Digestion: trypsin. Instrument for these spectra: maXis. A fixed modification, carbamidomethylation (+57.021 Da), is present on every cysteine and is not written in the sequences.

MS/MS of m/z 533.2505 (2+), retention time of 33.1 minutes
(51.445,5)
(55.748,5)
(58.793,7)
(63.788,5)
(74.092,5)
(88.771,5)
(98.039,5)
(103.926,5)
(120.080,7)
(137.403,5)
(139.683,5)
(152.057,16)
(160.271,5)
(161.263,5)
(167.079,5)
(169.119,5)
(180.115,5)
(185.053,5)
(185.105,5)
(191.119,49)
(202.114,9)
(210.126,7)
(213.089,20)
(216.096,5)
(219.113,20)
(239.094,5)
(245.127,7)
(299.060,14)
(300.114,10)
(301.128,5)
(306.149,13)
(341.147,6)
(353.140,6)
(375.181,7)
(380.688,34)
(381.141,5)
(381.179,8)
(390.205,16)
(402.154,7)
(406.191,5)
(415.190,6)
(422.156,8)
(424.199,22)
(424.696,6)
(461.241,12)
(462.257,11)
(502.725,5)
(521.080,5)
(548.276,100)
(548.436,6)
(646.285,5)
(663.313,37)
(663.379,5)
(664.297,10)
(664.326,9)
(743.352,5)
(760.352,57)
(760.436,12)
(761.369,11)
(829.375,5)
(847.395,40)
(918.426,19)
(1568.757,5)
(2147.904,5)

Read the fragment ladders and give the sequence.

Precursor: m/z 533.2505; charge: 2+; neutral mass: 1064.486 Da.

Here is the y series, read from the C-terminus and starting from water plus a proton (19.018):
y ion 390.205: +371.187 = a gap of unknown composition
y ion 461.241: +71.036 = A
y ion 548.276: +87.035 = S
y ion 663.313: +115.037 = D
y ion 760.352: +97.039 = P
y ion 847.395: +87.043 = S
y ion 918.426: +71.031 = A
Gap from the last y ion to MH+: 147.07 = F

b ions in order from the N-terminus, measured from a proton (1.007):
b2 219.113: +218.106 = a gap that could be A + F
b3 306.149: +87.036 = S

What the steps support is FASPDSA<371.187>; they leave the rest open.

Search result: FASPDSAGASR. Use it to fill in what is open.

371.187 = GASR (calculated 371.192)
Its calculated mass is 1064.489 Da, and the precursor gives 1064.486.

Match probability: 99%
Ions assigned: 548.276 (y6), 760.352 (y8), 191.119 (a2), 847.395 (y9), 663.313 (y7), 380.688 (y8(2+)), 424.199 (y9(2+)), 213.089 (PD internal), 219.113 (b2), 918.426 (y10), 390.205 (y4), 306.149 (b3), 461.241 (y5), 120.080 (imm(F)), 245.127 (y2-17), 415.190 (y9-18(2+)), 829.375 (y9-18), 646.285 (y7-17), 216.096 (SAG internal)